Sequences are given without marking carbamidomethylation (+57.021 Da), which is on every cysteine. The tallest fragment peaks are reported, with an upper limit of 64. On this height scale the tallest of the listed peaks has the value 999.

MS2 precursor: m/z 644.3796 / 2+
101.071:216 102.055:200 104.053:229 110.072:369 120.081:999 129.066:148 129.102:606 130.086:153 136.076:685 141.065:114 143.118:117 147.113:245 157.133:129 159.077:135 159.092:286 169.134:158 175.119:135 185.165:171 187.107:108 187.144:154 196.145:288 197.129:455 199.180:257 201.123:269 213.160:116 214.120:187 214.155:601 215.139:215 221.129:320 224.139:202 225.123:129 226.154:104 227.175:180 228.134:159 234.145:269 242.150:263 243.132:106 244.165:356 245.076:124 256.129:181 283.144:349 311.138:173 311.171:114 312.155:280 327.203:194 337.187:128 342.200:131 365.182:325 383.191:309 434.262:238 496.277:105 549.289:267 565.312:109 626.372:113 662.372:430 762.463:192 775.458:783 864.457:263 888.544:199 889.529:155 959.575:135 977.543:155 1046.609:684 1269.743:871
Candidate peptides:
1) QLSAILLDSLSK: 99%
Formula: C57H102N14O19; Backbone bonds with an ion: 9 of 11; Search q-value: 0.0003; Species: Nematostella vectensis; Stretches of unproven order: Q1-L2, S9-L10
Marked peaks:
a1 101.071
y1-18 129.102
y1-17 130.086
y1 147.113
a2 214.155
b2-18 224.139
b2-17 225.123
y2 234.145
b2 242.150
b3-18 311.171
b3-17 312.155
int(LLD) 342.200
b4-17 383.191
y4 434.262
b5-17 496.277
y5 549.289
y6 662.372
y7 775.458
y8 888.544
y9 959.575
y10 1046.609

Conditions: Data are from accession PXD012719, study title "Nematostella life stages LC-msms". Origin (species): Nematostella vectensis. Enzyme used for proteolysis: trypsin. Spectra from Q Exactive. The peak lists were processed by MaxQuant, which moves fragments of known charge to their 1+ m/z.